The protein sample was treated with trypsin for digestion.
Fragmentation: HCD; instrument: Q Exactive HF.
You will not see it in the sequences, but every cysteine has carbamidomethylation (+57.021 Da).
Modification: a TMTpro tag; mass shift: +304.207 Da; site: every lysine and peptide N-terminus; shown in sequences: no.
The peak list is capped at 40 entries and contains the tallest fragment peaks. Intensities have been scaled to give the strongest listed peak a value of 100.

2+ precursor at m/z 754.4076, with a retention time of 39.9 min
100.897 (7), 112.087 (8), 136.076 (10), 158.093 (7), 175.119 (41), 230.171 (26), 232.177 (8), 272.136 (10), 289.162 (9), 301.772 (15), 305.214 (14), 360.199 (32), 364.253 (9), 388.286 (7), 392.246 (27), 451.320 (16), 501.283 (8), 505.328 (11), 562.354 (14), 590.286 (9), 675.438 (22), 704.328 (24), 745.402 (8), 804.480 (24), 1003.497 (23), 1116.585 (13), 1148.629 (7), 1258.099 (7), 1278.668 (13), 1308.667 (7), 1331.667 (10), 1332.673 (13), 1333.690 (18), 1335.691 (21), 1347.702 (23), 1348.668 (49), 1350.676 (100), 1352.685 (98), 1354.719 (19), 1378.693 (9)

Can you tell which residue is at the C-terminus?
The residue is arginine (R).

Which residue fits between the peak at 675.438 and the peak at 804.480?
The distance between the peaks is 129.042, which fits the residue mass of glutamate (E), 129.043.

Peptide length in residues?
Its length is 11 residues.

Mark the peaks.
ion	m/z
y1 +R	175.12
y2 +N	289.16
y3 +A	360.20
y5 +TE	590.29
y6 +N	704.33
b1 +S	392.25
b2 +I	505.33
b3 +G	562.35
b4 +L	675.44
b5 +E	804.48
b8 +NTE	1148.63
b10 +AN	1333.69
y1-NH3	158.09
y2-NH3	272.14
a1	364.25
precursor-H2O++	745.40
imm. R-NH3	112.09
cleaved tag	305.21

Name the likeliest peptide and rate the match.
1) SIGLENTEANR | 99%